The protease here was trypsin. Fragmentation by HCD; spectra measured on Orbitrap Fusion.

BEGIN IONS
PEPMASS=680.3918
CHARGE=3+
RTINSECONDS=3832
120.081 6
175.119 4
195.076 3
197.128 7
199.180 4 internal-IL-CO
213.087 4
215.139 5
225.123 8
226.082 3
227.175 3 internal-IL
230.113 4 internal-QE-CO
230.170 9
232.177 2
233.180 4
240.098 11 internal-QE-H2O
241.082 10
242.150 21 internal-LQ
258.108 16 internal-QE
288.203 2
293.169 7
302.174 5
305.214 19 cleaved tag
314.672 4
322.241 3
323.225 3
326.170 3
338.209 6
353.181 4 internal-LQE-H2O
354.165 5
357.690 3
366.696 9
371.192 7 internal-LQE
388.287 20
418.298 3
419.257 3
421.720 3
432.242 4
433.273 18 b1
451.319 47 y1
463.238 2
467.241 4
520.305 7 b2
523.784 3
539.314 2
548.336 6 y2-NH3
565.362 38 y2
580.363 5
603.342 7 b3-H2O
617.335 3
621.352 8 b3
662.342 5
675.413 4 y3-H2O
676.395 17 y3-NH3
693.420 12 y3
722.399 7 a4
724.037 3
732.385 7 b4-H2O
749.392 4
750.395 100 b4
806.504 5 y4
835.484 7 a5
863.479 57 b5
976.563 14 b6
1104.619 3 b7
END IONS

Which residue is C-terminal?
Lysine (K).

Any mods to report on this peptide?
Yes. Reportable: a TMTpro tag on the N-terminus and a TMTpro tag on K12.

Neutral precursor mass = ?
The calculation (m/z − 1.00728) × 3 returns 2038.154 Da.

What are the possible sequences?
(tmtpro)-QSTEILQELQNK(tmtpro) - very high

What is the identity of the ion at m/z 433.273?
m/z 433.273: b1, the first residue (Q), charge 1+.

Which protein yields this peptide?
Endophilin-A3 (Sh3gl3, O35180), residues 228 to 239.